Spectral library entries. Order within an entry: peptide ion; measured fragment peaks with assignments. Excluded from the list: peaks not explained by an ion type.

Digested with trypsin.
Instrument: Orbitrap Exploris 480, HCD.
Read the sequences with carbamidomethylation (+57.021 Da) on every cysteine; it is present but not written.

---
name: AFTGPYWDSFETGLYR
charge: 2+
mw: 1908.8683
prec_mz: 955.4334
peakList:
- [120.08, 37, "imm. F"]
- [127.09, 6, "internal-GP-CO"]
- [136.08, 16, "imm. Y"]
- [155.08, 11, "internal-GP"]
- [159.09, 6, "imm. W"]
- [175.12, 13, "y1"]
- [191.12, 28, "a2"]
- [219.11, 26, "b2"]
- [233.13, 17, "internal-PY-CO"]
- [256.13, 6, "internal-TGP"]
- [261.12, 11, "internal-PY"]
- [318.14, 11, "internal-GPY"]
- [320.16, 7, "b3"]
- [338.18, 9, "y2"]
- [359.17, 13, "b4-H2O"]
- [377.19, 6, "b4"]
- [419.19, 6, "internal-TGPY"]
- [508.29, 14, "y4"]
- [562.23, 7, "internal-PYWD"]
- [609.33, 20, "y5"]
- [637.30, 6, "b6"]
- [738.38, 20, "y6"]
- [767.35, 26, "y12^2+"]
- [795.87, 14, "y13^2+"]
- [805.37, 6, "b7-H2O"]
- [823.38, 6, "b7"]
- [837.39, 7, "y14-H2O^2+"]
- [846.39, 10, "y14^2+"]
- [885.45, 19, "y7"]
- [946.44, 10, "parent-H2O^2+"]
- [972.48, 51, "y8"]
- [1087.51, 100, "y9"]
- [1273.59, 79, "y10"]
- [1436.65, 20, "y11"]
- [1533.70, 38, "y12"]
- [1590.72, 28, "y13"]
- [1691.77, 14, "y14"]
Chance of being right: 0.90